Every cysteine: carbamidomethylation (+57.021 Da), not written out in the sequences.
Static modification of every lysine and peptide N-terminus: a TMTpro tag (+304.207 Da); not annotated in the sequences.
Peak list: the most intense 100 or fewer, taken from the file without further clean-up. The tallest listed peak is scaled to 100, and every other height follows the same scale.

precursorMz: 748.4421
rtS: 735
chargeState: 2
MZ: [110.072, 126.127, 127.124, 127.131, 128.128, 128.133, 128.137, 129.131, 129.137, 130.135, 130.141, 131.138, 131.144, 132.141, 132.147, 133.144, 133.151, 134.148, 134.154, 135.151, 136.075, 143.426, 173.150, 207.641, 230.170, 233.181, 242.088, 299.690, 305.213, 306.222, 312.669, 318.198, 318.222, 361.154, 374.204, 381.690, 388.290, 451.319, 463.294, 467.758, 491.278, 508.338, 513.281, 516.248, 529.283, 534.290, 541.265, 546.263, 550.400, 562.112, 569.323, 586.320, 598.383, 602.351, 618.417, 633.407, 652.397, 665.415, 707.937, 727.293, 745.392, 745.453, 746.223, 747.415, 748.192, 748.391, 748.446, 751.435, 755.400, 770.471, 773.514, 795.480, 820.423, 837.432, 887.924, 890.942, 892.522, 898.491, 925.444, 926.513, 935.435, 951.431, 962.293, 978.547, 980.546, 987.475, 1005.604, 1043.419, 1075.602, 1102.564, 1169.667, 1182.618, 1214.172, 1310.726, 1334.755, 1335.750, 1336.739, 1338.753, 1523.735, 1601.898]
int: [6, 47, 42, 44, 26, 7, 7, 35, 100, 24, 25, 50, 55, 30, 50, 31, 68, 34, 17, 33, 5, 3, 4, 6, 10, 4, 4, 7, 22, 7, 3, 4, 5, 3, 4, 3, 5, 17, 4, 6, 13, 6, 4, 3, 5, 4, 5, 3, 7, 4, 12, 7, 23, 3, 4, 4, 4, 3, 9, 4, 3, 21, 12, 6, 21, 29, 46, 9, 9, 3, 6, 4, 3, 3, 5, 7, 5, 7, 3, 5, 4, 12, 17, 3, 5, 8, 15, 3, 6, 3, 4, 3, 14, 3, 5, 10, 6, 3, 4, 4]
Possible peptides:
- GEIFFFK | 50%
- GELFFFK | 50%
These differ only by I and L, which have the same mass.
Annotated peaks under the best match:
ion	m/z
y1 +K	451.319
y2 +F	598.383
y3 +F	745.453
y4 +F	892.522
y5 +I	1005.604
b2 +GE	491.278
b4 +IF	751.435
b5 +F	898.491
cleaved tag	305.213
tag reporter	126.127
tag reporter	127.124
tag reporter	127.131
tag reporter	128.128
tag reporter	128.133
tag reporter	128.137
tag reporter	129.131
tag reporter	129.137
tag reporter	130.135
tag reporter	130.141
tag reporter	131.138
tag reporter	131.144
tag reporter	132.141
tag reporter	132.147
tag reporter	133.144
tag reporter	133.151
tag reporter	134.148
tag reporter	134.154
tag reporter	135.151

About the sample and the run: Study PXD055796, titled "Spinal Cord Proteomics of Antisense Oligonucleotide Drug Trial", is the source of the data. The sample material stems from Homo sapiens. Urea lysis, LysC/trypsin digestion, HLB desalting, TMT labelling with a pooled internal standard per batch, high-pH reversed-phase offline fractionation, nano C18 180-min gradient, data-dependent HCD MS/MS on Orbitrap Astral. Recorded for this sample: run type: fraction series; material: spinal cord tissue; extract: high-pH reversed-phase peptide fraction; fraction: 25. The peptides result from digestion with trypsin. Acquisition details: instrument Orbitrap Astral, fragmentation HCD.